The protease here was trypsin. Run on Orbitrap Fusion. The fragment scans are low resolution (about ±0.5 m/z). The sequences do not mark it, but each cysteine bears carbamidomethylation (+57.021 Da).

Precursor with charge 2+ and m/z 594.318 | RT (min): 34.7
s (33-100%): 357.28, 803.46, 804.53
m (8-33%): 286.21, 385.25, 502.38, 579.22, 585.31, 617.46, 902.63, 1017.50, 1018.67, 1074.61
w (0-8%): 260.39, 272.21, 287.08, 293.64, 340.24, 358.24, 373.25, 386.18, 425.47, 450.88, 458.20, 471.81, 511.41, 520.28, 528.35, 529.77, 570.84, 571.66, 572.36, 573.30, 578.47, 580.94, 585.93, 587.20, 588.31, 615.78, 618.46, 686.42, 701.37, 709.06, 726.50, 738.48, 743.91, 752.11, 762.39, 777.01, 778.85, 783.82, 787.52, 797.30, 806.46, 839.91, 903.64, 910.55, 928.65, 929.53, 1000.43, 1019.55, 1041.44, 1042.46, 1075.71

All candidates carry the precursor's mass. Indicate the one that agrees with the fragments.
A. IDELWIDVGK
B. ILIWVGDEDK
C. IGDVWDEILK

C. Count of matched b and y ions: 3 for A, 4 for B and 14 for C.

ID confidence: high, 99%
Marked peaks: 803.46 y6+, 357.28 a4+, 804.53 y6+ isotope, 617.46 y5+, 286.21 b3+, 1074.61 y9+, 385.25 b4+, 1017.50 y8+, 902.63 y7+, 1018.67 y8+ isotope, 585.31 precursor-H2O++, 502.38 y4+, 903.64 y7+ isotope, 1041.44 b9+, 1075.71 y9+ isotope, 618.46 y5+ isotope, 686.42 b6+, 910.55 b8-H2O+, 1042.46 b9+ isotope, 386.18 b4+ isotope, 260.39 y2+, 373.25 y3+